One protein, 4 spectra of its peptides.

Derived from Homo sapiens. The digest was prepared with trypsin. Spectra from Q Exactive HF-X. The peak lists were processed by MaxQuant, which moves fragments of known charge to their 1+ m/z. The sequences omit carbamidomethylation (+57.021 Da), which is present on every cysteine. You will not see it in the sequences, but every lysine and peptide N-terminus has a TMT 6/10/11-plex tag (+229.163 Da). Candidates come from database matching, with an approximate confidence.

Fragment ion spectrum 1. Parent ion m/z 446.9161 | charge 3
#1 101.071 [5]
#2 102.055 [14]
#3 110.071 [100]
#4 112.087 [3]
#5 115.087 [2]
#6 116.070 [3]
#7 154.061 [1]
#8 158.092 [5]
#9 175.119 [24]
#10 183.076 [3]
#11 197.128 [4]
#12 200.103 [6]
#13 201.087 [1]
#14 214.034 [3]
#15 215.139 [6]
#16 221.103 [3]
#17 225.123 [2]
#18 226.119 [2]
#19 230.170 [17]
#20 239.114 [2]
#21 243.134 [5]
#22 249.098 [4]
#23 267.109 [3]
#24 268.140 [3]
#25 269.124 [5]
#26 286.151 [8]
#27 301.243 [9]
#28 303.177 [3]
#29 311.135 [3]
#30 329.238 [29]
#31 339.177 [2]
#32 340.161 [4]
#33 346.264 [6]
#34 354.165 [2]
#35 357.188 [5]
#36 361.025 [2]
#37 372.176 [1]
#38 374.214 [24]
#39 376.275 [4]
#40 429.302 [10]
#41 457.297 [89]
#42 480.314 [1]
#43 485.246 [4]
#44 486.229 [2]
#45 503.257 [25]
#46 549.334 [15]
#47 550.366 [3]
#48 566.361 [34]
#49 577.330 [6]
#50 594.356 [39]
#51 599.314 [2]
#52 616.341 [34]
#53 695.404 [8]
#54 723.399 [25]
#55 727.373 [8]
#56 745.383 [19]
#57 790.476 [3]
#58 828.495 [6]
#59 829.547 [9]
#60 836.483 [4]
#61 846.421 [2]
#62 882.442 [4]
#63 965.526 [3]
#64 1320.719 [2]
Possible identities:
1. VQHELEAQR (confidence 0.99)
Marked peaks:
101.071: imm(Q)
102.055: imm(E)
110.071: imm(H)
112.087: imm(R-NH3)
158.092: y1-NH3
175.119: y1
183.076: internal EA-H2O
200.103: internal AQ
201.087: internal EA
215.139: internal EL-CO
225.123: internal EL-H2O
230.170: cleaved tag
239.114: internal HE-CO
243.134: internal EL
249.098: internal HE-H2O
267.109: internal HE
286.151: y2-NH3
301.243: a1
303.177: y2
329.238: b1
354.165: internal ELE-H2O
357.188: y3-NH3
372.176: internal ELE
374.214: y3
429.302: a2
457.297: b2
485.246: y4-H2O
486.229: y4-NH3
503.257: y4
566.361: a3
577.330: b3-NH3
594.356: b3
599.314: y5-NH3
616.341: y5
695.404: a4
723.399: b4
727.373: y6-H2O
745.383: y6
836.483: b5
882.442: y7
965.526: b6

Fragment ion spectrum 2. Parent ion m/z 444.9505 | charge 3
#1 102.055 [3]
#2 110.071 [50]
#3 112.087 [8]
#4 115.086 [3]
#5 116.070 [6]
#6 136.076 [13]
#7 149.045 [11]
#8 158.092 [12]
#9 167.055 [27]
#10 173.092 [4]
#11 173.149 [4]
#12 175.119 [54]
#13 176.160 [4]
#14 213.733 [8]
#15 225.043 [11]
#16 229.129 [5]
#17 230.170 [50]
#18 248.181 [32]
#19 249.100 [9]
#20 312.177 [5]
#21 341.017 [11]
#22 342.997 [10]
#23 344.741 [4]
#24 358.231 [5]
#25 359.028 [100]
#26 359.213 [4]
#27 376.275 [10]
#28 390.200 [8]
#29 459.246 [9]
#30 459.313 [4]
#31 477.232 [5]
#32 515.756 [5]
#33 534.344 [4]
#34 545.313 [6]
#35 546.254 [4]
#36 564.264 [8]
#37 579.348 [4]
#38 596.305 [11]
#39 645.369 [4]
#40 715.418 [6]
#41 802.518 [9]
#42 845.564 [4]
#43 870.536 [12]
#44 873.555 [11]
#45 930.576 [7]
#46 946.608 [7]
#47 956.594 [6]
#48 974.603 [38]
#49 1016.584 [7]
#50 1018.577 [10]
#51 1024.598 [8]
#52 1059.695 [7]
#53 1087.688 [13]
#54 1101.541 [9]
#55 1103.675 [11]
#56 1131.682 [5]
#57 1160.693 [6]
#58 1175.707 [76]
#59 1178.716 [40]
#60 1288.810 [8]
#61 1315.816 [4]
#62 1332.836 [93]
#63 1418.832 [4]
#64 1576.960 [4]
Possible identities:
1. TKNATLAR (confidence 0.99)
Marked peaks:
112.087: imm(R-NH3)
158.092: y1-NH3
175.119: y1
229.129: y2-NH3
230.170: cleaved tag
344.741: b2++
645.369: y6
802.518: b3
845.564: a4
873.555: b4
946.608: a5
956.594: b5-H2O
974.603: b5
1059.695: a6
1087.688: b6
1332.836: precursor

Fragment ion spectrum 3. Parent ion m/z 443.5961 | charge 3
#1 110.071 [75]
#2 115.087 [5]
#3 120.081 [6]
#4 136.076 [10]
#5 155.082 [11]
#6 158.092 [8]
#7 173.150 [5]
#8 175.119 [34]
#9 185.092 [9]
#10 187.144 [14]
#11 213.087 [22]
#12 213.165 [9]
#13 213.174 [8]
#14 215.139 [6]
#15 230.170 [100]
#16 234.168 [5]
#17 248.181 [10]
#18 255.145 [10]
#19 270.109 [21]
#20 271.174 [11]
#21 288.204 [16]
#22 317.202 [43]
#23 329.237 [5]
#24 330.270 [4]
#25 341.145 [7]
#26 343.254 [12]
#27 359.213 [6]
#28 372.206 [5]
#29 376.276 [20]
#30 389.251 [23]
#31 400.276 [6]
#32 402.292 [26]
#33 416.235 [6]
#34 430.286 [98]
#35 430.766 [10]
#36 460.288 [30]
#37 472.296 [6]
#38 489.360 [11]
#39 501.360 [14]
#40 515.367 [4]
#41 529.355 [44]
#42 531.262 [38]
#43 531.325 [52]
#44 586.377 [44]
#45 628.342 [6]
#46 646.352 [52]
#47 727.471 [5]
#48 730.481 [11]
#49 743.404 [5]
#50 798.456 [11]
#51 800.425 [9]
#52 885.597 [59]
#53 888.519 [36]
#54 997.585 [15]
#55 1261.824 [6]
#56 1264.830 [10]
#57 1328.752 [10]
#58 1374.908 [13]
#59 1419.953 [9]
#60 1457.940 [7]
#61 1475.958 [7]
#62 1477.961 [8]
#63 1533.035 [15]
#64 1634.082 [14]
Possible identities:
1. SLVGPDAATIR (confidence 0.99)
Marked peaks:
155.082: internal GP
158.092: y1-NH3
175.119: y1
185.092: internal PD-CO
187.144: internal TI-CO
213.087: internal PD
215.139: internal TI
230.170: cleaved tag
270.109: internal GPD
271.174: y2-NH3
288.204: y2
317.202: b1
341.145: internal GPDA
372.206: y7++
389.251: y3
402.292: a2
430.286: b2
460.288: y4
501.360: a3
529.355: b3
531.325: y5
586.377: b4
628.342: y6-H2O
646.352: y6
743.404: y7
798.456: b6
800.425: y8

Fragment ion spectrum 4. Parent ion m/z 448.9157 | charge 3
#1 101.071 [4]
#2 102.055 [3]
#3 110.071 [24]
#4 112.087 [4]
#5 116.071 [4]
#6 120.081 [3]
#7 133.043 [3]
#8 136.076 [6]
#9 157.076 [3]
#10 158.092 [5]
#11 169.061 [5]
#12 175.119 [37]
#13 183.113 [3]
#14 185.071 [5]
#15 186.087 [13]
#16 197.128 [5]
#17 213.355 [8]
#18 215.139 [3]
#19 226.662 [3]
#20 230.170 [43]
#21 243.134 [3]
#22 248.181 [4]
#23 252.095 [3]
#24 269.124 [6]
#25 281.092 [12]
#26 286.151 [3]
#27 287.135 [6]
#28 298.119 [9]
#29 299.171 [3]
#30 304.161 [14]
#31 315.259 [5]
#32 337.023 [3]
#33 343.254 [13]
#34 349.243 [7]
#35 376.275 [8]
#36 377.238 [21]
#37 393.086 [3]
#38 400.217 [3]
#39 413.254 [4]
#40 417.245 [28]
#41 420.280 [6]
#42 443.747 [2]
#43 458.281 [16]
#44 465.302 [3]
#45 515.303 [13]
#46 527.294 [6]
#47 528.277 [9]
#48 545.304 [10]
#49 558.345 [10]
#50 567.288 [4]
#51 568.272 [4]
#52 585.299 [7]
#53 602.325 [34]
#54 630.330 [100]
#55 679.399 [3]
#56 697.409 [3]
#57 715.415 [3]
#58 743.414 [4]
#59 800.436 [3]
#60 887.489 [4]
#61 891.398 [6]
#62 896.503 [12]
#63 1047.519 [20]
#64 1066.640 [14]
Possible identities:
1. LDGDLGQIER (confidence 0.99)
Marked peaks:
101.071: imm(Q)
102.055: imm(E)
112.087: imm(R-NH3)
158.092: y1-NH3
175.119: y1
186.087: internal GQ
215.139: internal IE-CO
230.170: cleaved tag
243.134: internal IE
286.151: y2-H2O
287.135: y2-NH3
299.171: internal LGQ
304.161: y2
315.259: a1
343.254: b1
400.217: y3-NH3
417.245: y3
458.281: b2
515.303: b3
527.294: y4-H2O
528.277: y4-NH3
545.304: y4
585.299: y5-NH3
602.325: y5
630.330: b4
715.415: y6
743.414: b5
800.436: b6

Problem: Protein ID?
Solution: Envoplakin (EVPL, Q92817).